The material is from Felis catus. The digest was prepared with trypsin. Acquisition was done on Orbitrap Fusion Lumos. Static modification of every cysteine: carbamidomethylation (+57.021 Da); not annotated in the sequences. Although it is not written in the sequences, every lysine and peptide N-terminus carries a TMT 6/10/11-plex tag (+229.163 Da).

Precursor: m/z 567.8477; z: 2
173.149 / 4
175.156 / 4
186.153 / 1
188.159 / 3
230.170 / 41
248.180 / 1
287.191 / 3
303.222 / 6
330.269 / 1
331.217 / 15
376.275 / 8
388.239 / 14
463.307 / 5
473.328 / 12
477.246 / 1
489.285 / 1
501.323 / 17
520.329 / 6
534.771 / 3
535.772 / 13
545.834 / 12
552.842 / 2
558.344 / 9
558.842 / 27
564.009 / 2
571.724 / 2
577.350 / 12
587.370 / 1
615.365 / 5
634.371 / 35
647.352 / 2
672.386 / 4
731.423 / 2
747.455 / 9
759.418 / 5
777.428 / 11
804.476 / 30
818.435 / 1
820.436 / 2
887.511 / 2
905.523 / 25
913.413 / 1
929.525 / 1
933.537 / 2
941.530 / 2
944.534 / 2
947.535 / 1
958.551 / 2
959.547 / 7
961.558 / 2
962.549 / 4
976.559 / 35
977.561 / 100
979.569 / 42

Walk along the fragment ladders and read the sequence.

The precursor ion at m/z 567.8477 carries charge 2+, so its neutral mass is 1133.681 Da.

Take water plus a proton (19.018) as the start and read the y series from the C-terminus:
y1 376.275: +357.257 = K(+229.16)
y2 463.307: +87.032 = S
y3 520.329: +57.022 = G
y4 577.350: +57.021 = G
y5 634.371: +57.021 = G
y6 747.455: +113.084 = L/I
y7 804.476: +57.021 = G
What is left from the last y ion to MH+: 330.21 = T with the terminal +229.16

b fragments, read from the N-terminus, starting with one proton (1.007):
b1 331.217: +330.210 = T with the terminal +229.16
b2 388.239: +57.022 = G
b3 501.323: +113.084 = L/I
b4 558.344: +57.021 = G
b5 615.365: +57.021 = G
b6 672.386: +57.021 = G
b7 759.418: +87.032 = S
From the last b ion to the whole peptide (MH+, less water): 357.26 = K(+229.16)

The peptide comes out as TGLGGGSK, calculated mass 1133.681 Da. Note that the steps do not separate L from I.

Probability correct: 0.99
Ion assignments:
376.275 → y1
463.307 → y2
520.329 → y3
577.350 → y4
634.371 → y5
747.455 → y6
804.476 → y7
331.217 → b1
388.239 → b2
501.323 → b3
558.344 → b4
615.365 → b5
672.386 → b6
759.418 → b7
303.222 → a1
473.328 → a3
587.370 → a5
731.423 → a7
558.842 → parent-H2O 2+
230.170 → cleaved tag